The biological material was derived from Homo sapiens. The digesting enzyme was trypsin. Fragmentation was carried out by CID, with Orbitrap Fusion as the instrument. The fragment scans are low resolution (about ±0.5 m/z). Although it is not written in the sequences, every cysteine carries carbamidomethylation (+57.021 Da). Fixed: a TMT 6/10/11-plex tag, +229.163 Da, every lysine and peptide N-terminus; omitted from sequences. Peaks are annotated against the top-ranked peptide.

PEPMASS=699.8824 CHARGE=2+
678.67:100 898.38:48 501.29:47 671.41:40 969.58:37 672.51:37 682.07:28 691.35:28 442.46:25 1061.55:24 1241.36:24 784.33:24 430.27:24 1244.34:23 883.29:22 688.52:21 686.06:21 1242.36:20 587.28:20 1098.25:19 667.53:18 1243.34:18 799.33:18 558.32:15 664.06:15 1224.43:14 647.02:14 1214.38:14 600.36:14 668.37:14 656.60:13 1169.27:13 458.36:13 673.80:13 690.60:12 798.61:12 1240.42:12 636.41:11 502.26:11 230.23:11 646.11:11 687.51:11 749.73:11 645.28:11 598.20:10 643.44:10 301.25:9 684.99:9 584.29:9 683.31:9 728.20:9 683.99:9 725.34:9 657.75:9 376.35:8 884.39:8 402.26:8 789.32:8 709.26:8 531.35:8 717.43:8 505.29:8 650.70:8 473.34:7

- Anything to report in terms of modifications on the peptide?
  No, none to report.

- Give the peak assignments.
  898.38: y(7) | 969.58: y(8) +A | 301.25: b(1) +A | 430.27: b(2) +E | 558.32: b(4) +AG | 671.41: b(5) +I | 1061.55: b(8) +LNY | 402.26: a(2) | 473.34: a(3) | 643.44: a(5) | 501.29: y(3) or b(3)

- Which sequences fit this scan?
  AEAGILNYYR
Est. probability: 99%

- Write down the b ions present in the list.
  b1, b2, b4, b5 and b8.

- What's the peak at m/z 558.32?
  For m/z 558.32, the assignment is b(4): the first 4 residues (AEAG), charge 1+.